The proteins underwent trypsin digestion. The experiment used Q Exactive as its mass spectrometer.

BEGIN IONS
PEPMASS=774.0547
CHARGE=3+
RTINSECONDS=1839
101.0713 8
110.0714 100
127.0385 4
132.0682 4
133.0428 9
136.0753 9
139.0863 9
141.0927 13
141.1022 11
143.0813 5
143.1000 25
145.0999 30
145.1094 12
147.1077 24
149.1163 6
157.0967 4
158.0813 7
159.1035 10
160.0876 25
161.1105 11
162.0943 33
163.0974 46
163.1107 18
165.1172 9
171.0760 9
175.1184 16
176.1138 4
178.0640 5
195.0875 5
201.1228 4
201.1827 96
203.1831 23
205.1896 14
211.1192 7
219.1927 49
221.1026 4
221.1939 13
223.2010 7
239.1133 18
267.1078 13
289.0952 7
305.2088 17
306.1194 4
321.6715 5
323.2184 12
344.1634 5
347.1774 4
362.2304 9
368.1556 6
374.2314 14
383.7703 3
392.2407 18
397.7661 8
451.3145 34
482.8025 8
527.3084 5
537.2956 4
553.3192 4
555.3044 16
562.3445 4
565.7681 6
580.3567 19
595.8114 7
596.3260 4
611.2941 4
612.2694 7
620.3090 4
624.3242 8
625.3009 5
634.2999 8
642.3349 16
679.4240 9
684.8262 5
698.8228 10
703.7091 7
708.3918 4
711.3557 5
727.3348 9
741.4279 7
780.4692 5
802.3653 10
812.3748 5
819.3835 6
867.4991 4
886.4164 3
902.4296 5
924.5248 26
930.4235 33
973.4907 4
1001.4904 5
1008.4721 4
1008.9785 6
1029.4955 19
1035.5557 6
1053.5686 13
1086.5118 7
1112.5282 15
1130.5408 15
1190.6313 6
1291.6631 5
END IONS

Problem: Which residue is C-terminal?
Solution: The residue is lysine (K).

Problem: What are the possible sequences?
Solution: [iTRAQ8plex]-SYSC[Carbamidomethyl]QVTHEGSTVEK[iTRAQ8plex]
How sure: very high
Other contenders: nothing close

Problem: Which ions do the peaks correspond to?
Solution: Q immonium at 101.0713, H immonium at 110.0714, C(cam) immonium at 133.0428, Y immonium at 136.0753, cleaved tag at 305.2088, int. THE at 368.1556, b1 at 392.2407, y1 at 451.3145, a2 at 527.3084, b2-H2O at 537.2956, b2 at 555.3044, y2-H2O at 562.3445, y2 at 580.3567, y8++ at 595.8114, b3-H2O at 624.3242, b8-H2O++ at 625.3009, b8++ at 634.2999, b3 at 642.3349, y3 at 679.4240, b9++ at 698.8228, b10++ at 727.3348, y4 at 780.4692, b4 at 802.3653, b12-H2O++ at 812.3748, y5 at 867.4991, a5 at 902.4296, y6 at 924.5248, b5 at 930.4235, a6 at 1001.4904, b6 at 1029.4955, y7-H2O at 1035.5557, y7 at 1053.5686, b7-H2O at 1112.5282, b7 at 1130.5408, y8 at 1190.6313, y9 at 1291.6631

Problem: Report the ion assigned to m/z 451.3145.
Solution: Ion y1 is the peak at m/z 451.3145: the last residue (K), charge 1+.